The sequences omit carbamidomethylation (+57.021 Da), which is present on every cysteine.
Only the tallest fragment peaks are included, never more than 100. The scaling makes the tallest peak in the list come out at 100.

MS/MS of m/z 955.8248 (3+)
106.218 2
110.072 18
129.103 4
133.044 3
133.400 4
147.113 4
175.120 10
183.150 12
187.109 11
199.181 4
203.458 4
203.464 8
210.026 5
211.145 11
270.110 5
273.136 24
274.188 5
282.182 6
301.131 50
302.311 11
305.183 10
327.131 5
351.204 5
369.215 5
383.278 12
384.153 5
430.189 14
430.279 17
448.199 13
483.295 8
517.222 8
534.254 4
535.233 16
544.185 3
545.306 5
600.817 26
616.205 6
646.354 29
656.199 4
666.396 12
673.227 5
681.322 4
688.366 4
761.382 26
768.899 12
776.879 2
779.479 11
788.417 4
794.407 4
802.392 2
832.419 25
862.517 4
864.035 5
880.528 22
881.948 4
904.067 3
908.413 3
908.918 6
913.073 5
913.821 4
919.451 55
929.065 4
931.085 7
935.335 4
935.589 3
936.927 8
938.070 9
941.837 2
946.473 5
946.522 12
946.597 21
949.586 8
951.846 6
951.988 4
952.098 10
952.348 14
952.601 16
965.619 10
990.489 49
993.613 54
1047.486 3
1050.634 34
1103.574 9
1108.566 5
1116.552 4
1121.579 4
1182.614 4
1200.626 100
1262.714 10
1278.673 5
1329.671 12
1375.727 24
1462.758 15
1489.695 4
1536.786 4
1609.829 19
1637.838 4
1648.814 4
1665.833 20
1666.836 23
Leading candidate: LIRPADLTLGPDNCEPLASADTDGVVR, confident, 99%
PTMs: only the fixed ones
Calculated mass: 2864.4338 Da
Error: +6.5 ppm
Explained intensity: 59%
Bonds covered: 20 of 26
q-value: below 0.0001
Species: Bos taurus
Observed mass: 2864.453 Da
Stretches of unproven order: L1-R3, P4-D6, P11-D12, G24-V25
Fragment matches: y12 at 1200.63; y9 at 919.45; b9 at 993.61; y10 at 990.49; b10 at 1050.63; y6 at 646.35; y12++ at 600.82; y7 at 761.38; y8 at 832.42; b15 iso1 at 1666.84; b8 at 880.53; b15 at 1665.83; y4 at 430.28; b3 at 383.28; b6 at 666.40; y13 at 1329.67; b14++ at 768.90; PL-CO internal at 183.15; b7 at 779.48; PL internal at 211.15; b12 at 1262.71; a9 at 965.62; y1 at 175.12; y11 at 1103.57; y18++ at 936.93; PLA internal at 282.18; y17++ iso1 at 908.92; PDNCE internal at 616.21; PDN internal at 327.13; GPDN internal at 384.15; y2 at 274.19; GPD internal at 270.11; TLGP internal at 369.22; y5 at 545.31; b14 at 1536.79; b8-H2O at 862.52; y12-H2O at 1182.61; y14 at 1489.70; a15 at 1637.84; a2 at 199.18; b16++ at 881.95; b15-NH3 at 1648.81; y17++ at 908.41; imm C(cam) at 133.04

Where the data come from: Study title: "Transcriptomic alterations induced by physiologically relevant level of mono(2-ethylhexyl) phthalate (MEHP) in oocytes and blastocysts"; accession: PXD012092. Species sampled: Bos taurus. The study tests whether a physiologically relevant residual level of MEHP (20 nM) during in vitro maturation of bovine oocytes alters the oocytes and the blastocysts derived from them. The oocytes were matured with or without MEHP for 22 h, and a feasibility proteomic comparison was made on pools of 200 mature oocytes per group (control and MEHP). Sample conditions: material: in vitro matured oocytes (pool of 200). The peptides come from proteins digested with trypsin. Instrument for these spectra: Q Exactive.